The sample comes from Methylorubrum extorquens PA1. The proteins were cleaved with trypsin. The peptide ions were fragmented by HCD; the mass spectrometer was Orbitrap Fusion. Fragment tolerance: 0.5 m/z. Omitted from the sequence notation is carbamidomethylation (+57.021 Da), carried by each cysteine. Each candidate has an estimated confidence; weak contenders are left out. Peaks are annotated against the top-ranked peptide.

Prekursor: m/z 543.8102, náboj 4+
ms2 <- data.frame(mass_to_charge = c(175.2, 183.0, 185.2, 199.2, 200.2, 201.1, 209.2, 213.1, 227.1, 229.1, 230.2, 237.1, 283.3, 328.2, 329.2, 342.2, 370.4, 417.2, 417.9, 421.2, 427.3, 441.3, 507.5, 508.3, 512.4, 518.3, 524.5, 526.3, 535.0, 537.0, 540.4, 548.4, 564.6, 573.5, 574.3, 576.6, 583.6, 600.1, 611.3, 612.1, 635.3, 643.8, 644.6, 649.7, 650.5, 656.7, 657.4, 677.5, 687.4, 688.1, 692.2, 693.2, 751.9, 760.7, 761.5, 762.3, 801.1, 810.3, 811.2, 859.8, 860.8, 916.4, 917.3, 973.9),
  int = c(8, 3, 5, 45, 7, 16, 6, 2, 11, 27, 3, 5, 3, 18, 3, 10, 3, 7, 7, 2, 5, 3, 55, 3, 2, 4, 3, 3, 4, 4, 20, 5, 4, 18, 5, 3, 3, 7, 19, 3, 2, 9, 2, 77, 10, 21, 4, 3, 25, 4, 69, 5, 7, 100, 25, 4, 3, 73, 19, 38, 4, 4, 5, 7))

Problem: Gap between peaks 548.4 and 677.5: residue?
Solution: They sit 129.1 apart, and that matches glutamate (E) (residue mass 129.0).

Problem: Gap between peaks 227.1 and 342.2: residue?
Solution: Difference 115.1, in line with aspartate (D) (residue mass 115.0).

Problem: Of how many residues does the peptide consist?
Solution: It contains 18 residues.

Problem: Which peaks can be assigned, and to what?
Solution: [(175.2, "y1"), (548.4, "y4"), (677.5, "y5"), (656.7, "y10^2"), (692.2, "y11^2"), (760.7, "y12^2"), (507.5, "y12^3"), (810.3, "y13^2"), (540.4, "y13^3"), (859.8, "y14^2"), (573.5, "y14^3"), (611.3, "y15^3"), (649.7, "y16^3"), (687.4, "y17^3"), (227.1, "b2"), (342.2, "b3"), (199.2, "a2")]

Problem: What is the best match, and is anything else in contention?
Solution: LLDLVVHALYSDREIFLR, probability 0.99

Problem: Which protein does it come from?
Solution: Chaperone protein HtpG (htpG, A9W1H7), residues 17 to 34.

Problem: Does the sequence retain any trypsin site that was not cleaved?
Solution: The chain stayed uncut after R13, which makes 1.

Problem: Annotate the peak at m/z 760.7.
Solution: The m/z 760.7 peak is y12^2, meaning the last 12 residues (HALYSDREIFLR), charge 2+.

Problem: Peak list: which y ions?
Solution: y1, y4, y5, y10, y11, y12, y13, y14, y15, y16 and y17.